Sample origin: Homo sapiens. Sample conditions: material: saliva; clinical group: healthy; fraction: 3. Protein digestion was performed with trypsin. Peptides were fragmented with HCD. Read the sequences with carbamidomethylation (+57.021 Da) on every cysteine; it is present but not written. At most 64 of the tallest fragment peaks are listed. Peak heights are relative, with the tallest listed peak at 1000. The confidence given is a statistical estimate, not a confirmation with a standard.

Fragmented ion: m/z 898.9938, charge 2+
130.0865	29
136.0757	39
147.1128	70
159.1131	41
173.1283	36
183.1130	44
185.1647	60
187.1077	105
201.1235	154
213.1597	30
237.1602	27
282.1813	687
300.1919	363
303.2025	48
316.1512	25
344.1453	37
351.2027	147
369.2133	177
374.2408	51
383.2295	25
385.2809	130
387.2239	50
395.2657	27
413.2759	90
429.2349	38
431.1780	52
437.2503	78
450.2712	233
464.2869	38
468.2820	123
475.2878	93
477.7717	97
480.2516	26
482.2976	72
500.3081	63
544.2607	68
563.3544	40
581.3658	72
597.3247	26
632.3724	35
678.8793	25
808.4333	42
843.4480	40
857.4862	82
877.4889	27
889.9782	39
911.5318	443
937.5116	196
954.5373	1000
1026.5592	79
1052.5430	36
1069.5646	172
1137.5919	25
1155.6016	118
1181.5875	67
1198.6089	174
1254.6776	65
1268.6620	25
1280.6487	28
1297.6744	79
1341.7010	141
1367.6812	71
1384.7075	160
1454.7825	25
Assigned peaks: y1 +K = 147.11, y3 +GV = 303.20, y4 +A = 374.24, y5 +T = 475.29, y8 +PQ[Deamidated]R = 857.49, y9 +P = 954.54, y9^2 = 477.77, y10 +D = 1069.56, y11 +E = 1198.61, y12 +V = 1297.67, y13 +S = 1384.71, b2 +LS = 201.12, b3 +V = 300.19, b4 +I = 413.28, b5 +S = 500.31, b8 +VED = 843.45, y1-NH3 = 130.09, y9-NH3 = 937.51, y10-NH3 = 1052.54, y11-NH3 = 1181.59, y12-NH3 = 1280.65, y13-NH3 = 1367.68, b2-H2O = 183.11, b3-H2O = 282.18, b4-H2O = 395.27, b5-H2O = 482.30, b6-H2O = 581.37, a2 = 173.13, a4 = 385.28, precursor-H2O^2 = 889.98, int. SV-CO = 159.11, int. VI-CO = 185.16, int. SV = 187.11, int. VI = 213.16, int. SVE = 316.15, int. VED = 344.15, int. SVIS = 387.22, int. ISVE = 429.23, int. SVED = 431.18
Proposed peptide: LSVISVEDPPQ[Deamidated]RTAGVK
Assignment confidence: 80%
Other contenders: LSVISVEDPPQR[Deamidated]TAGVK, probability 15%
Same sequence; the site is what is uncertain.
Neutral mass: 1795.973 Da